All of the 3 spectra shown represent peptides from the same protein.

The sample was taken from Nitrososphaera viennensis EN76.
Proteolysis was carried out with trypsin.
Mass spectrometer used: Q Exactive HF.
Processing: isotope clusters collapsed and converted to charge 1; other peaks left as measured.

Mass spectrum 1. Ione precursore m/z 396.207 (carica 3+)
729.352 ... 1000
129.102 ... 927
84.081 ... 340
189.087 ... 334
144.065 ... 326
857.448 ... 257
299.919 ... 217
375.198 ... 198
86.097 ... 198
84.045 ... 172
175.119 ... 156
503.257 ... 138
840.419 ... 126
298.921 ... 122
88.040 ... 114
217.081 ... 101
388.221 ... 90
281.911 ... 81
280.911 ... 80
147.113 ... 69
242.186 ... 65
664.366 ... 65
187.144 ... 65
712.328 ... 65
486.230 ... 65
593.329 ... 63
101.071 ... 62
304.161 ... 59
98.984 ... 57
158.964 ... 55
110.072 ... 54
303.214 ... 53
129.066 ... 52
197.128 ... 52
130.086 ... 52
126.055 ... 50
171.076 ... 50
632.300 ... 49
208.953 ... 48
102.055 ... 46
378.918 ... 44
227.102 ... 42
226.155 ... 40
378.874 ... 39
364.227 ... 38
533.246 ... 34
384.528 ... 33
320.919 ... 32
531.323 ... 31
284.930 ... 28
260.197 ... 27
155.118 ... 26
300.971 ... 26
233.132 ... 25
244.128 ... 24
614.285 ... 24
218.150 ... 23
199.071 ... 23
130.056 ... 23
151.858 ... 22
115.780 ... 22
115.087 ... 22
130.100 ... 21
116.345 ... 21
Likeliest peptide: DTIKPEQAER, near certain
Ion assignments:
729.352	y6+
84.081	immonium K-NH3
189.087	a2+
857.448	y7+
375.198	y3+
86.097	immonium L/I
84.045	immonium E-H2O
175.119	y1+
503.257	y4+
840.419	y7-NH3+
88.040	a1+
217.081	b2+
242.186	int(IK)
712.328	y6-NH3+
486.230	y4-NH3+
101.071	immonium Q
304.161	y2+
632.300	y5+
102.055	immonium E
227.102	int(PE)
226.155	int(KP)
614.285	y5-H2O+
199.071	b2-H2O+

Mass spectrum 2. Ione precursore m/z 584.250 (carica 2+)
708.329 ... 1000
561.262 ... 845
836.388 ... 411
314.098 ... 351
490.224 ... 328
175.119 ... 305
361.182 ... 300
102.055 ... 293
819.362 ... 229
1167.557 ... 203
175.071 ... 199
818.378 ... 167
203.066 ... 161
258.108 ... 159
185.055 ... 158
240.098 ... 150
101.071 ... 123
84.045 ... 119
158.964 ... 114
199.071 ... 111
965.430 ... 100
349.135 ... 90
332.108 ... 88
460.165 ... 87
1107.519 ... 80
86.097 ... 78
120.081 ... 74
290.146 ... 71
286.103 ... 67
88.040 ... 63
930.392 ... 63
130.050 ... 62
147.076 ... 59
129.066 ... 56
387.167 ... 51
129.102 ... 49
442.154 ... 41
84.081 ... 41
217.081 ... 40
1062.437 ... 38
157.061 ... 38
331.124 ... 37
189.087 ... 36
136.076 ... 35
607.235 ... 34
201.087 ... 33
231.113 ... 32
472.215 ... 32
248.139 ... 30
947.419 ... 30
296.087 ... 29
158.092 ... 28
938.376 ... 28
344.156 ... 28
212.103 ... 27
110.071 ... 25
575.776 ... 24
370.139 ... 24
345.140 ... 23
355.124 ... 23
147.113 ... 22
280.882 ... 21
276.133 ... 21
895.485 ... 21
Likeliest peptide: DSEQFAEADR, near certain
Ion assignments:
708.329	y6+
561.262	y5+
836.388	y7+
314.098	b3-H2O+
490.224	y4+
175.119	y1+
361.182	y3+
102.055	immonium E
819.362	y7-NH3+
175.071	a2+
818.378	y7-H2O+
203.066	b2+
258.108	int(EQ)
185.055	b2-H2O+
240.098	int(EQ-H2O)
101.071	immonium Q
84.045	immonium E-H2O
199.071	int(SE-H2O)
965.430	y8+
332.108	b3+
460.165	b4+
120.081	immonium F
290.146	y2+
88.040	a1+
442.154	b4-H2O+
217.081	int(SE)
189.087	int(SE-CO)
607.235	b5+
201.087	int(AE)
472.215	y4-H2O+
248.139	int(QF-CO)
947.419	y8-H2O+
158.092	y1-NH3+
344.156	y3-NH3+
345.140	int(SEQ)
276.133	int(QF)

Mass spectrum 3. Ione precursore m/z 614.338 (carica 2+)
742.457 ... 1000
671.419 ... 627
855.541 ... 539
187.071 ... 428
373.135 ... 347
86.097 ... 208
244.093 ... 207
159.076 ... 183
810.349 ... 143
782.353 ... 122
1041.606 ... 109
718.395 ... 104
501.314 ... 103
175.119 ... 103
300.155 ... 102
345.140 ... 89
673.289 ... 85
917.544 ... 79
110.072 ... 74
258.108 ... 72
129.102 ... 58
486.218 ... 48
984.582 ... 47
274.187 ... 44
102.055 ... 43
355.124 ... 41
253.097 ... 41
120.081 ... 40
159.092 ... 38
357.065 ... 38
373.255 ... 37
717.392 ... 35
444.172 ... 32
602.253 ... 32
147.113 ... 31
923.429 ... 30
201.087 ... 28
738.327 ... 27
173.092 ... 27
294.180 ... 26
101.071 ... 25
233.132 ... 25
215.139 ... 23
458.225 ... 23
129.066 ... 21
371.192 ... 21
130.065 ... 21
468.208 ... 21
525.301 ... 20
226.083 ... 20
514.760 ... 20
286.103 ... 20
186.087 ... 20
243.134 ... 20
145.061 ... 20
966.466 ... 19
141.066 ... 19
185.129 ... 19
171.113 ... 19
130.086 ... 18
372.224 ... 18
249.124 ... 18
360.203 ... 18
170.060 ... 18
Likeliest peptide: DAGEIAGLQVVR, near certain
Ion assignments:
742.457	y7+
671.419	y6+
855.541	y8+
187.071	b2+
373.135	b4+
86.097	immonium L/I
244.093	b3+
159.076	a2+
1041.606	y10+
501.314	y4+
175.119	y1+
300.155	int(GEI)
345.140	a4+
258.108	int(AGE)
486.218	b5+
984.582	y9+
274.187	y2+
102.055	immonium E
355.124	b4-H2O+
373.255	y3+
101.071	immonium Q
215.139	int(EI-CO)
458.225	a5+
129.066	int(AG)
371.192	int(AGEI)
468.208	b5-H2O+
226.083	b3-H2O+
243.134	int(EI)
185.129	int(IA)
171.113	int(GL)

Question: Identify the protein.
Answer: Chaperone protein DnaK (dnaK, A0A060HMF2).

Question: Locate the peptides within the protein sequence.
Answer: DAGEIAGLQVVR (136-147), DSEQFAEADR (496-505), DTIKPEQAER (534-543).

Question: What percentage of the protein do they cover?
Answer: Sequence coverage is 5% (32 of 612 residues).